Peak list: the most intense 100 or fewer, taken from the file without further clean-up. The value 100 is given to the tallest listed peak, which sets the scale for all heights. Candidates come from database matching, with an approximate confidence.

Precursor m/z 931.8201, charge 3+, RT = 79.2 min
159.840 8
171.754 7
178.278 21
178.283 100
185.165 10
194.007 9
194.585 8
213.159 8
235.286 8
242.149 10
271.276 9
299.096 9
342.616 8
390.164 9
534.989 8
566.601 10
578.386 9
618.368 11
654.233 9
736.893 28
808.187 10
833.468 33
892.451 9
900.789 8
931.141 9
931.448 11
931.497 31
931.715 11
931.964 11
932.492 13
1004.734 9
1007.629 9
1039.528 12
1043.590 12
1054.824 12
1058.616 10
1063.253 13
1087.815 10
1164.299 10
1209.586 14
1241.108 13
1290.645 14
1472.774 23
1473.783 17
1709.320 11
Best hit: RVSPFFVPM[Oxidation]MIPDMATGQISIALGAK
Estimated probability: 0.35
Competing matches: RVSPFFVPMM[Oxidation]IPDMATGQISIALGAK (confidence 0.25)
The doubt is over which residue is modified.
Identified fragments (top candidate): 736.893 (y15^2), 833.468 (b7), 1058.616 (y11), 1472.774 (y15), 1473.783 (y15 isotope)

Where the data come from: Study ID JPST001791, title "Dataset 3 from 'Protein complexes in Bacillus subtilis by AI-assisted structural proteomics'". Sample origin: Bacillus subtilis subsp. subtilis str. 168. Recorded for this sample: strain: 168; material: cells, soluble proteome; treatment: in-cell crosslinking with DSSO; extract: crosslinked peptides enriched by cation exchange and size exclusion chromatography. Protease used: trypsin. The experiment used Orbitrap Fusion Lumos as its mass spectrometer.